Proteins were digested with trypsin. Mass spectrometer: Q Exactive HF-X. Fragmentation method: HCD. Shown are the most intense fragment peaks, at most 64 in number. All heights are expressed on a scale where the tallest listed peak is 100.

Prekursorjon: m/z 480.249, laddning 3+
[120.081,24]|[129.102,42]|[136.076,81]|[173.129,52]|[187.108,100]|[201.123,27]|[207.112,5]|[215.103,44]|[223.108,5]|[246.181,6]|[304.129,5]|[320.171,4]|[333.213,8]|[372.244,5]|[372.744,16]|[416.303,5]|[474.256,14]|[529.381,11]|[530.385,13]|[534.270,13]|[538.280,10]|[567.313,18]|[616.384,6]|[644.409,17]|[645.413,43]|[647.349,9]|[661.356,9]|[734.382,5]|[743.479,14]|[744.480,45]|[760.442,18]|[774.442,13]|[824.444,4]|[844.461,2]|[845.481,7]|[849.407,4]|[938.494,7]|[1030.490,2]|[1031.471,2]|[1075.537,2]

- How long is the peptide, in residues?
  13 residues.

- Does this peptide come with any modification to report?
  No modifications to list.

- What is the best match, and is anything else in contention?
  YSIHNSGISFSVK 99%

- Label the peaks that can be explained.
  imm F = 120.081, y1-H2O = 129.102, imm Y = 136.076, a2 = 223.108, y2 = 246.181, y3 = 333.213, y10 2+ = 538.280, y5 = 567.313, y8 = 824.444, y9 = 938.494

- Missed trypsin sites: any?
  No site was missed.